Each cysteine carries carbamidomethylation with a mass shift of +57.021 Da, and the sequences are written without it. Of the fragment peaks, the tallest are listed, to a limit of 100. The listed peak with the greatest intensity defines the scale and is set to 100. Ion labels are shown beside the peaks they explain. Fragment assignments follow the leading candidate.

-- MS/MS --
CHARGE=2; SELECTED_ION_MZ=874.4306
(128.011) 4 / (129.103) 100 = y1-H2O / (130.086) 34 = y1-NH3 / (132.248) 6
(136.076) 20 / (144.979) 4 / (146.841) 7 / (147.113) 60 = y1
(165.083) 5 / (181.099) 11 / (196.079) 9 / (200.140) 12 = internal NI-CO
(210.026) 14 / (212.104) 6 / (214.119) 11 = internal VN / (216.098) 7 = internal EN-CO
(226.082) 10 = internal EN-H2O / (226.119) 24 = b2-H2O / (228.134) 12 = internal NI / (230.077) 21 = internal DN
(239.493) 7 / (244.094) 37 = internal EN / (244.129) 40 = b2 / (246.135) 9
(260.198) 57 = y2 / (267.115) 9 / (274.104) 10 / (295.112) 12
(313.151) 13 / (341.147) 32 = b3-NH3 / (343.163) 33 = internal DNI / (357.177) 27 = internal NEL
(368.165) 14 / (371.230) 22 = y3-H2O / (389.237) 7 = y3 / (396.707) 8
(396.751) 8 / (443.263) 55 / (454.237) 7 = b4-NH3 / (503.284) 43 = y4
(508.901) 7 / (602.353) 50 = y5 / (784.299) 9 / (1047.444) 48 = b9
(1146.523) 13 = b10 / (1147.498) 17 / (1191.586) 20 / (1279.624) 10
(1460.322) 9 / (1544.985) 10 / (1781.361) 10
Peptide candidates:
- KDNISDENMVVNELK, probability 99%
PTMs: none; Chemical formula: C72H122N20O28S; Theoretical neutral mass: 1746.8458 Da; Error: +0.5 ppm; Backbone bonds with an ion: 7 of 14; Observed mass: 1746.847 Da; Termini: one end was not made by the enzyme; Residues whose order the peaks leave open: K1-D2, N3-M9

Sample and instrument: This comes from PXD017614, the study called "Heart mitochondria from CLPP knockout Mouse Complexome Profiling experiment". The sample analysed here came from Mus musculus. Conditions of this sample: material: heart mitochondria; extract: digitonin, BN-PAGE gel slices. Digestion of the proteins employed trypsin. What were the spectra measured on? Q Exactive. Processing: isotope clusters collapsed and converted to charge 1; other peaks left as measured.